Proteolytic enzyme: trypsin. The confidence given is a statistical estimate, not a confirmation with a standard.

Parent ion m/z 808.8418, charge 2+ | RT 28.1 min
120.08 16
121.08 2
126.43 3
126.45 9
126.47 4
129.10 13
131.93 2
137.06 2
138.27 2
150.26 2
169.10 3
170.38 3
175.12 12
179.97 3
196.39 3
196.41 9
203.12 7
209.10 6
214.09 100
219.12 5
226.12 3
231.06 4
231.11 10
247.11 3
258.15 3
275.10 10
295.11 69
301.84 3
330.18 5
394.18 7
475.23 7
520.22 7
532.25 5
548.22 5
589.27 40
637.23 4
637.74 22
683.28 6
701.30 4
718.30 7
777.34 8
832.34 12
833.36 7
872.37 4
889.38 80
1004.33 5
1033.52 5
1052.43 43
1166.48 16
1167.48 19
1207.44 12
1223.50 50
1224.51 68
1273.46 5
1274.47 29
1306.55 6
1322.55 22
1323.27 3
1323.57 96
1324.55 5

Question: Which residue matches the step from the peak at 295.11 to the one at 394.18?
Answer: That is a gap of 99.07, so it matches valine (V) (residue mass 99.07).

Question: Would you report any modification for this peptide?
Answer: Yes: oxidation on M2.

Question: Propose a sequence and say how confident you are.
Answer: FM(+15.99)VGNYGNEGGGGGER, probability 99%

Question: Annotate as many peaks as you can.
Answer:
m/z 175.12: y1+
m/z 219.12: int. M(+15.99)V-CO
m/z 231.11: b2-CH4SO+
m/z 247.11: int. M(+15.99)V
m/z 295.11: b2+
m/z 330.18: b3-CH4SO+
m/z 394.18: b3+
m/z 475.23: y5+
m/z 532.25: y6+
m/z 548.22: b5-NH3+
m/z 589.27: y7+
m/z 701.30: y8-NH3+
m/z 718.30: y8+
m/z 832.34: y9+
m/z 889.38: y10+
m/z 1052.43: y11+
m/z 1166.48: y12+
m/z 1167.48: y12+ M+1
m/z 1223.50: y13+
m/z 1224.51: y13+ M+1
m/z 1322.55: y14+

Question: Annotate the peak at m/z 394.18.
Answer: The peak at m/z 394.18 comes from b3+, that is, the first 3 residues (FMV), charge 1+.

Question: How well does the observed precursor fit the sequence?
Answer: Against the calculated m/z of 808.8415, the error is +0.3 ppm.